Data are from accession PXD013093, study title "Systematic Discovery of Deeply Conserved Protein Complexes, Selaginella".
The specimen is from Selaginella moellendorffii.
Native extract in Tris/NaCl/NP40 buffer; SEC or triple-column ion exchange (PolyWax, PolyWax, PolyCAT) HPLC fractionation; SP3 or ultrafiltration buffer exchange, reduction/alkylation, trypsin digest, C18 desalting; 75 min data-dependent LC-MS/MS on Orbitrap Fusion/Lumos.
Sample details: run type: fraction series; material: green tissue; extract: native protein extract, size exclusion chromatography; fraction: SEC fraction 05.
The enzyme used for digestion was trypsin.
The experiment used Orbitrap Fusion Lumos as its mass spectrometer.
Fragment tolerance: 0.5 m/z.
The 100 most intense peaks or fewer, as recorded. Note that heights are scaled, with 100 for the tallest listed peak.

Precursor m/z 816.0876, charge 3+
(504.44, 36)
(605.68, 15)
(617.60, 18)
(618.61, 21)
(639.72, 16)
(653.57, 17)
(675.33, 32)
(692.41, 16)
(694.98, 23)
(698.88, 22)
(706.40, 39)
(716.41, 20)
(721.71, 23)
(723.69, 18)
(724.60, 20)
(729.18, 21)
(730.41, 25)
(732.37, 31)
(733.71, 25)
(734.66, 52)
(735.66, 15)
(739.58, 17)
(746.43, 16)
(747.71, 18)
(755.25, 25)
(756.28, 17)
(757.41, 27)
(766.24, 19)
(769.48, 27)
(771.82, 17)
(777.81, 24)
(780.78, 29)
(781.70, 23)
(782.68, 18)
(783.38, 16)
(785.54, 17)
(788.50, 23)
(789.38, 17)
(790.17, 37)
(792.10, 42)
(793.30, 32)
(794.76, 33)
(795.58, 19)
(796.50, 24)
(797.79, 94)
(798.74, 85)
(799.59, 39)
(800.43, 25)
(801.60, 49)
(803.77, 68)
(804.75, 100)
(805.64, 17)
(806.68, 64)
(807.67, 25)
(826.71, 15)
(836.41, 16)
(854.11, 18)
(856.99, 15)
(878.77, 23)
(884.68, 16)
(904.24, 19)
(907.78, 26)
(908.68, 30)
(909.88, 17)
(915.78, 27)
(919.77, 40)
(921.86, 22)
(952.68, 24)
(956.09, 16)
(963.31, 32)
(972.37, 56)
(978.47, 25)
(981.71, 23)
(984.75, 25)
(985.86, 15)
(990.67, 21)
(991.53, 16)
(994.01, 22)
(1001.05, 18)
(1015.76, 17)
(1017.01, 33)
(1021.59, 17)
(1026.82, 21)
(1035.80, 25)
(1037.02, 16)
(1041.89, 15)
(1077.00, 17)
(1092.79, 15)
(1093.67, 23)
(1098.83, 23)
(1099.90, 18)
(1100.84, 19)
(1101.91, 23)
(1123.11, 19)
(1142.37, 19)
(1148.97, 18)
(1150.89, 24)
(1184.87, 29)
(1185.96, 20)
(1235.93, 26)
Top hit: IIDAIHN(+0.98)GSLLEANYSETPIFK - more likely than not, 65%
Peak labels:
504.44  y4
675.33  b13++
706.40  y12++
732.37  b14++
806.68  y14++
856.99  b16++
972.37  b18++
1077.00  b20++